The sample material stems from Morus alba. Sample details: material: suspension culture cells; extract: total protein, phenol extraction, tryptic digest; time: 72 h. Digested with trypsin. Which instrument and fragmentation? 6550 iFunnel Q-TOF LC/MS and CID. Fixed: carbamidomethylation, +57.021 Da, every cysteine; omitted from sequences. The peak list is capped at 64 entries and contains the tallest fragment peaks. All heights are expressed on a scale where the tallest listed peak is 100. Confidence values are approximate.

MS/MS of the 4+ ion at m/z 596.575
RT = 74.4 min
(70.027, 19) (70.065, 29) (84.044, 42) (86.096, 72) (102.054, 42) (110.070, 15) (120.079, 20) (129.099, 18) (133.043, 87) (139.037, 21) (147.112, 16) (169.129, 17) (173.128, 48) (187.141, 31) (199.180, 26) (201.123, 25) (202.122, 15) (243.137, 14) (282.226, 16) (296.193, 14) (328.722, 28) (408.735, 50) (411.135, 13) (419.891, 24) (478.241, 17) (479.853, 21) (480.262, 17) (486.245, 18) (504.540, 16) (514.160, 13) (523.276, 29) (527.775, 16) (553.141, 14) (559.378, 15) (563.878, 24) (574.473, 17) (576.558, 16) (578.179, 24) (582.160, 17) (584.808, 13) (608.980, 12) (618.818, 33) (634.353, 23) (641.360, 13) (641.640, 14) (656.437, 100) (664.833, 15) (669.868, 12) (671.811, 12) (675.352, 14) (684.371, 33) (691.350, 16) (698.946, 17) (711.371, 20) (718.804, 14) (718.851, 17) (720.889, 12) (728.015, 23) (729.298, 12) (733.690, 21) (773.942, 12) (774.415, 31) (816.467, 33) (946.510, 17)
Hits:
* LIM(+15.99)GSVSNHVISLAECPVTIVK 90%
Mods: oxidation on M3
Elemental formula: C104H179N27O32S2
Share of listed intensity explained: 45%
Residues the ladder does not order: L1-H9, I11-L13, A14-E15, V18-V21
Identified fragments: {"y6+": 656.437, "Imm-C(cam)": 133.043, "Imm-L/I": 86.096, "y7++": 408.735, "Imm-E": 102.054, "Imm-E-H2O": 84.044, "b13++": 684.371, "b12-H2O++": 618.818, "y7+": 816.467, "Imm-P": 70.065, "y6++": 328.722, "a2+": 199.180, "b14-NH3++": 711.371, "b9++": 478.241, "y1+": 147.112, "b10++": 527.775, "y5+": 559.378, "Imm-H": 110.070}